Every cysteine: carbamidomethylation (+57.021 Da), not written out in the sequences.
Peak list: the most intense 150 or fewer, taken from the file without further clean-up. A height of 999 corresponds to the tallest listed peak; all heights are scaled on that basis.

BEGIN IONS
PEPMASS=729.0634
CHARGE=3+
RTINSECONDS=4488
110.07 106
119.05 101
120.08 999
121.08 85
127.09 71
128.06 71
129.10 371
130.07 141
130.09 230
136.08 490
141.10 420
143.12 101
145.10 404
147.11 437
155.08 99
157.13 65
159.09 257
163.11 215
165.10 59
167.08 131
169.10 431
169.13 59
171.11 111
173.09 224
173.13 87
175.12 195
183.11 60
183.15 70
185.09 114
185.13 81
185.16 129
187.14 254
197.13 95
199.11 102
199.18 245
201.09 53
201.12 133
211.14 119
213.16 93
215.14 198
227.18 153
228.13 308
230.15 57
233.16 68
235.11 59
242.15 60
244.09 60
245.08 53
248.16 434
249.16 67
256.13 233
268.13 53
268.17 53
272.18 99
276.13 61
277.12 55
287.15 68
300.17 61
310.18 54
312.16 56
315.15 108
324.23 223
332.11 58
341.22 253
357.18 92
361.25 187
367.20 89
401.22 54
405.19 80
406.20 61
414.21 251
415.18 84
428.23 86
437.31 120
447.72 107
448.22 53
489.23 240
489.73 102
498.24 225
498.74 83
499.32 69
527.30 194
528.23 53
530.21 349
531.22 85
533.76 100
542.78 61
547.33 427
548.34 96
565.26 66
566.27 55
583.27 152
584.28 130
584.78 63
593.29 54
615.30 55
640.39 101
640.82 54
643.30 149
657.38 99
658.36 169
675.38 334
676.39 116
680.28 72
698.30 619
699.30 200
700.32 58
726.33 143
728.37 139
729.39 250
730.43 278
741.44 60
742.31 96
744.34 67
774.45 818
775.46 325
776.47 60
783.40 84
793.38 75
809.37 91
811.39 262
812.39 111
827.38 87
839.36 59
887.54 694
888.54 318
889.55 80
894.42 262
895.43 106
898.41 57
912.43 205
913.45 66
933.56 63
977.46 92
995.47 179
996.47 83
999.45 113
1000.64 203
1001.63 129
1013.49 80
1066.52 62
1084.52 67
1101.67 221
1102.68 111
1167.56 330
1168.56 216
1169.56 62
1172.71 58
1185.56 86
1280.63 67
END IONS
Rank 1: PAPTSEDLTTATLIVQWITK
Chance of being right: 0.99
Close rivals: nothing close
Mods: none | Elemental formula: C99H161N23O32 | Error: +0.3 ppm | Share of listed intensity explained: 62% | Bonds covered: 16 of 19 | Protein: Alpha-2-macroglobulin (A2M, G1SQ70)
Identified fragments: y1-H2O (129.10), y1-NH3 (130.09), a2 (141.10), int. TA-CO (145.10), y1 (147.11), int. TA-H2O (155.08), imm. W (159.09), b2 (169.10), int. PT-CO (171.11), int. TA (173.09), int. IV-CO (185.16), int. LT-CO (187.14), int. LT-H2O (197.13), int. PT (199.11), int. LI-CO (199.18), int. IV (213.16), int. LT (215.14), int. LI (227.18), int. VQ (228.13), y2-H2O (230.15), int. ED (245.08), y2 (248.16), y2+i (249.16), int. WI-CO (272.18), int. QW-CO (287.15), int. WI (300.17), int. QW (315.15), int. SED (332.11), int. IVQ (341.22), int. APTS (357.18), y3 (361.25), b4 (367.20), int. WIT (401.22), int. VQW (414.21), int. QWI (428.23), int. IVQW (527.30), int. PTSED (530.21), int. PTSED+i (531.22), y4 (547.33), y4+i (548.34), b6-H2O (565.26), b6 (583.27), int. PTSEDL (643.30), y5-H2O (657.38), y5-NH3 (658.36), y5 (675.38), y5+i (676.39), b7-H2O (680.28), b7 (698.30), b7+i (699.30), y6 (774.45), y6+i (775.46), b8-H2O (793.38), b8 (811.39), b8+i (812.39), y7 (887.54), y7+i (888.54), y7+2i (889.55), b9-H2O (894.42), b9-H2O+i (895.43), b9 (912.43), b10-H2O (995.47), b10-H2O+i (996.47), b10 (1013.49), b11 (1084.52), y9 (1101.67), y9+i (1102.68), b12-H2O (1167.56), b12-H2O+i (1168.56), b12-H2O+2i (1169.56), y10 (1172.71), b12 (1185.56), b13-H2O (1280.63)

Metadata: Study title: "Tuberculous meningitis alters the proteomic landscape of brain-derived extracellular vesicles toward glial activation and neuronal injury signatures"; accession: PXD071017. Biological source: Oryctolagus cuniculus. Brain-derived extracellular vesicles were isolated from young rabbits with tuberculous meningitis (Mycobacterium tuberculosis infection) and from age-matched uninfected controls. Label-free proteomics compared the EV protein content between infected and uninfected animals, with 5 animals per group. The sample: material: brain-derived extracellular vesicles. Peptides were generated by digestion with trypsin. Instrument of acquisition: Orbitrap Exploris 240.